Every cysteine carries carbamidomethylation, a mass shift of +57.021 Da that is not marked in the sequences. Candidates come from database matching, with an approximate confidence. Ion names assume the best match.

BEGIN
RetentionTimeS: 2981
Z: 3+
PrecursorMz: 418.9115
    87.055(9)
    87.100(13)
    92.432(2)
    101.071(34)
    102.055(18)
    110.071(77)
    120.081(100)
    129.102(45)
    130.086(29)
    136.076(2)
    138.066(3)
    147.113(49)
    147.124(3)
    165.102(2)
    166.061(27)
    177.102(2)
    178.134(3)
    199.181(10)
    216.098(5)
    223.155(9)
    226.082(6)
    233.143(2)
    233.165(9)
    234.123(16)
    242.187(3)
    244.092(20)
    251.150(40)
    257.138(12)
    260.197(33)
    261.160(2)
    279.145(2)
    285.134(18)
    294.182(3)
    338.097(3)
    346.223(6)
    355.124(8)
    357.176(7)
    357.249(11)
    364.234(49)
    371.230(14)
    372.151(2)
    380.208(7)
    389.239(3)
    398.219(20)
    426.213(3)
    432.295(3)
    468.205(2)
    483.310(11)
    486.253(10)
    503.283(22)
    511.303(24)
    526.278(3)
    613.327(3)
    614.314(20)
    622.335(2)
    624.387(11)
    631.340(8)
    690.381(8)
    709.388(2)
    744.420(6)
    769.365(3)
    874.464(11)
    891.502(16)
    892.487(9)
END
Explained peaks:
| m/z | ion |
|---|---|
| 147.113 | y1 |
| 260.197 | y2 |
| 389.239 | y3 |
| 503.283 | y4 |
| 631.340 | y5 |
| 744.420 | y6 |
| 364.234 | b3 |
| 511.303 | b4 |
| 624.387 | b5 |
| 129.102 | y1-H2O |
| 130.086 | y1-NH3 |
| 242.187 | y2-H2O |
| 371.230 | y3-H2O |
| 486.253 | y4-NH3 |
| 613.327 | y5-H2O |
| 614.314 | y5-NH3 |
| 874.464 | y7-NH3 |
| 346.223 | b3-H2O |
| 199.181 | a2 |
| 483.310 | a4 |
| 216.098 | internal NE-CO |
| 223.155 | internal IH-CO |
| 226.082 | internal NE-H2O |
| 233.165 | internal FL-CO |
| 244.092 | internal NE |
| 251.150 | internal IH |
| 257.138 | internal HF-CO |
| 261.160 | internal FL |
| 285.134 | internal HF |
| 357.176 | internal NEL |
| 372.151 | internal QNE |
| 398.219 | internal IHF |
| 526.278 | internal HFLQ |
| 87.055 | Imm-N |
| 101.071 | Imm-Q |
| 102.055 | Imm-E |
| 110.071 | Imm-H |
| 120.081 | Imm-F |
Match: LIHFLQNELK
Estimated confidence: 0.75
Not ruled out: LHIFLQNELK (prob. 0.25)

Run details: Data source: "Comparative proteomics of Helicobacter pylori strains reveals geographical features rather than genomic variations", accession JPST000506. Sample details: organism: Helicobacter pylori. Digestion: trypsin.